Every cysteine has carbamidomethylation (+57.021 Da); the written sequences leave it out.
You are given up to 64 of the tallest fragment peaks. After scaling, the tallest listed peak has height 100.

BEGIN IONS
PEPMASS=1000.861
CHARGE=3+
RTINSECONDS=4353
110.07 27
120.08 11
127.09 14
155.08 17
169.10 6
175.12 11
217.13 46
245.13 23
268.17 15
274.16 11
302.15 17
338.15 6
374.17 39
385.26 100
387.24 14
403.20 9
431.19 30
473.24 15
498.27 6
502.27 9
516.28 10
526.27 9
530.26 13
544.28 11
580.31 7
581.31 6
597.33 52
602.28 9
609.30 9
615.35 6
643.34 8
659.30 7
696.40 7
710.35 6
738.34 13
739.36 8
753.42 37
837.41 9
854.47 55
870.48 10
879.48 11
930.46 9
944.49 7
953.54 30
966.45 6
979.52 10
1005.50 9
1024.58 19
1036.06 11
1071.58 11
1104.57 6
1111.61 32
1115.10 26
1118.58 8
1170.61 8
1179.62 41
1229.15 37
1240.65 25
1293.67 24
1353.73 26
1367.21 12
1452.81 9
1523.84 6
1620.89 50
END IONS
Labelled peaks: y1 +R = 175.12 | y3 +PI = 385.26 | y5 +PD = 597.33 | y6 +V = 696.40 | y7 +G = 753.42 | y8 +T = 854.47 | y9 +V = 953.54 | y10 +A = 1024.58 | y11 +S = 1111.61 | y12 +E = 1240.65 | y13 +L = 1353.73 | y14 +V = 1452.81 | y15 +A = 1523.84 | y16 +P = 1620.89 | y17++ +H = 879.48 | y19++ +AE = 979.52 | y20++ +L = 1036.06 | y21++ +A = 1071.58 | y22++ +S = 1115.10 | y23++ +E = 1179.62 | y24++ +V = 1229.15 | y25++ +E = 1293.67 | y26++ +F = 1367.21 | b3 +IGP = 268.17 | b5 +FE = 544.28 | b6 +V = 643.34 | b9 +ESA = 930.46 | y5-NH3 = 580.31 | y17-H2O++ = 870.48 | y23-H2O++ = 1170.61 | b5-H2O = 526.27 | a5 = 516.28 | a6 = 615.35 | internal GP-CO = 127.09 | internal GP = 155.08 | internal PA = 169.10 | internal PF-CO = 217.13 | internal PF = 245.13 | internal GPF = 302.15 | internal AEH = 338.15 | internal PFE = 374.17 | internal GPFE = 431.19 | internal PFEV = 473.24 | internal PFEVE = 602.28 | imm H = 110.07 | imm F = 120.08
What it could be: {"IGPFEVESALAEHPAVLESAVTGVPDPIR": "confident, 99%"}
PTMs: none
Bonds covered: 23 of 28
Source protein: AMP-binding protein (GQ588_09185, A0A857DHM1)
Location: 466-494
Species: Dehalobacter restrictus
Observed mass: 2999.561 Da
Residues the ladder does not order: I1-P3, A11-E12, P25-D26, P27-I28

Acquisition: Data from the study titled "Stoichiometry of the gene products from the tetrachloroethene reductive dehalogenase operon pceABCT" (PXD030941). The biological material was derived from Dehalobacter restrictus. Digestion: trypsin. The peptide ions were fragmented by HCD; the mass spectrometer was Orbitrap Exploris 480.